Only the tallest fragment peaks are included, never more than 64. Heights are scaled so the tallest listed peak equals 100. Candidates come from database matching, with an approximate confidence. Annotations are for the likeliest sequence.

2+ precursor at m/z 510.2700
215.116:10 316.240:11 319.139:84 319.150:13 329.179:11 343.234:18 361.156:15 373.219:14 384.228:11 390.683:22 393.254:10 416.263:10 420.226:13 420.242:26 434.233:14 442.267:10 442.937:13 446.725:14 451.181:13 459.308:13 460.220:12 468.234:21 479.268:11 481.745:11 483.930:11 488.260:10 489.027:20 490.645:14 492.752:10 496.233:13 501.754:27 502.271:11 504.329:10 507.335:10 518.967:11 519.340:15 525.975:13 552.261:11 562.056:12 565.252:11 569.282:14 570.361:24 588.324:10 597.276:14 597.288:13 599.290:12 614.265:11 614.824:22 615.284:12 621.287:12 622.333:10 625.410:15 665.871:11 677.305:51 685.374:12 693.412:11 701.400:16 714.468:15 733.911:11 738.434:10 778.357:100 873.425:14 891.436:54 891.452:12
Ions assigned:
y2	319.14
int(TGAV)	329.18
b3	343.23
parent-NH3++	501.75
b6	570.36
y6	677.31
b7	701.40
y7	778.36
y8-H2O	873.43
y8	891.44
Proposed sequence: KLTGAVMHY
ID confidence: near certain
PTMs: none | Precursor error: -1.5 ppm | Residues the ladder does not order: G4-V6, H8-Y9

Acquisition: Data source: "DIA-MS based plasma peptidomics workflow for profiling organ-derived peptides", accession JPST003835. The sample was sourced from Mus musculus. The sample: material: muscle; extract: endogenous peptide extract. Protease treatment was omitted before the peptides were measured. The mass spectrometer was timsTOF HT.